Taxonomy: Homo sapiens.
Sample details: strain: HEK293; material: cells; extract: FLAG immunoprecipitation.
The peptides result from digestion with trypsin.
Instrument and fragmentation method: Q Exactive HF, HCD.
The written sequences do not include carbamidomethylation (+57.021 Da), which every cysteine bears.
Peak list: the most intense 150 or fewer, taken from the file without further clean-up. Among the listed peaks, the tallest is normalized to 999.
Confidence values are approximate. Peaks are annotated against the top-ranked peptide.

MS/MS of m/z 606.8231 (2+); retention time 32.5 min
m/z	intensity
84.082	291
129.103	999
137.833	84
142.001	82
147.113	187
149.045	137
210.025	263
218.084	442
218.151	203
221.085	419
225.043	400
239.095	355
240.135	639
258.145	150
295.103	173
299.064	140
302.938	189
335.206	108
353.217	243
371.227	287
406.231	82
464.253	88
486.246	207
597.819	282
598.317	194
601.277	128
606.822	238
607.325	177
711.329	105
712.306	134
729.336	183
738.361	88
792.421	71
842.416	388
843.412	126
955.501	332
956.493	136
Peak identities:
y1	147.113
y2	218.151
y4	486.246
y5	601.277
y6	729.336
y7	842.416
y8	955.501
b2	258.145
b3	371.227
y1-H2O	129.103
y6-H2O	711.329
y6-NH3	712.306
b2-H2O	240.135
b3-H2O	353.217
precursor-H2O++	597.819
precursor++	606.822
imm(K-NH3)	84.082
precursor-H2O++ 13C	598.317
precursor++ 13C	607.325
y7 13C	843.412
Likeliest peptide: EKLIQDHMAK
Posterior probability: 0.99
PTMs: none; Calculated mass: 1211.6332 Da; Precursor mass error: -1.3 ppm; Share of listed intensity explained: 63%; Backbone bonds with an ion: 7 of 9; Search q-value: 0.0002; Protein: Histone acetyltransferase KAT6A (KAT6A, Q92794); Position in protein: 750-759; Observed mass: 1211.632 Da; Order not shown by the fragments: E1-K2, H7-M8